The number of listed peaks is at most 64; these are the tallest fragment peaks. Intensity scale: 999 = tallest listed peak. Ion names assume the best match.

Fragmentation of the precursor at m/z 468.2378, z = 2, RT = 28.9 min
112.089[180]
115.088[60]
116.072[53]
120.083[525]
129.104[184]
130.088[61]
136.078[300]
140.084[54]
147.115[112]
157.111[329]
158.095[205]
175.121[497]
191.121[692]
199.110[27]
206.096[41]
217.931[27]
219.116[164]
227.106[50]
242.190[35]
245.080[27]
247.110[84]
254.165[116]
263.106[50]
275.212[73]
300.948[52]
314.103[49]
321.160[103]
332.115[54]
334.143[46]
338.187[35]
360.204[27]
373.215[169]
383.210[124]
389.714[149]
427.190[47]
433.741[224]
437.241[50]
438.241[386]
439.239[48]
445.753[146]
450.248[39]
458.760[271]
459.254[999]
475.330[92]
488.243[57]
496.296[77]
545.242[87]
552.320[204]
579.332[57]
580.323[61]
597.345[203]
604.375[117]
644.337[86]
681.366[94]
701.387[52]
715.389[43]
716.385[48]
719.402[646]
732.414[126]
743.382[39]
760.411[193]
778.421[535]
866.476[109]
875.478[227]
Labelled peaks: 130.088 y(1)-NH3; 136.078 Imm-Y; 147.115 y(1); 321.160 a(3); 373.215 y(3); 488.243 y(4); 545.242 b(5)-H2O; 644.337 y(6)
Candidate sequences:
1) QYGVDPEK, 0.85
Modified residues: none | Chemical formula: C41H62N10O15 | Explained intensity: 10% | Stretches of unproven order: Q1-Y2, G3-V4, P6-E7

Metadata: Experimental condition: material: bacterial cells; medium: meat simulation medium; time: exponential growth phase. Digestion enzyme: trypsin. The fragmentation method was HCD, and the measurements were made on Q Exactive HF-X.